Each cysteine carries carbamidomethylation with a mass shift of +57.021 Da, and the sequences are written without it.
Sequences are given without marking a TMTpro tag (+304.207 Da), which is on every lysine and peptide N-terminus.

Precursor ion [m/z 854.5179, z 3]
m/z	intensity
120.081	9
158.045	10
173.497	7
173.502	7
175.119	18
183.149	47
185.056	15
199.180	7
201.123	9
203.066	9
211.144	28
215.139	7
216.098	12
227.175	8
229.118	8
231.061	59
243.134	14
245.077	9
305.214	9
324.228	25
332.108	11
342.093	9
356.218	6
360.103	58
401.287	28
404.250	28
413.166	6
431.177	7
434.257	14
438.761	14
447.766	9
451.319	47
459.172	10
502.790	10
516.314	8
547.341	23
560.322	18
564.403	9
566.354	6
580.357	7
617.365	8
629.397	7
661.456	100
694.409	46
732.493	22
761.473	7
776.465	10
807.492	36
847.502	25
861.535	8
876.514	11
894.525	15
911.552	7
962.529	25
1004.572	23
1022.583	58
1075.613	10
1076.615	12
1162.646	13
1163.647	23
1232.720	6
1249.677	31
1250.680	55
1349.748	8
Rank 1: EIFLSQPILLELEAPLK
Confidence: 99%
Formula: C109[13C]14H203N21[15N]4O32 | Calculated mass: 2560.5377 Da | Precursor error: -2.3 ppm | Explained intensity: 39% | Bonds covered: 12 of 16 | Observed mass: 2560.532 Da
Interpreted peaks: 451.319 is y1, 564.403 is y2, 661.456 is y3, 732.493 is y4, 861.535 is y5, 434.257 is b1, 547.341 is b2, 694.409 is b3, 807.492 is b4, 894.525 is b5, 1022.583 is b6, 1232.720 is b8, 876.514 is b5-H2O, 1004.572 is b6-H2O, 324.228 is PIL internal, 356.218 is LLE internal, 566.354 is PILLE internal, 120.081 is immonium F, 305.214 is cleaved tag

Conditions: Sample origin: Rattus norvegicus. Peptides were generated by digestion with trypsin. The fragmentation method was HCD, and the measurements were made on Orbitrap Fusion.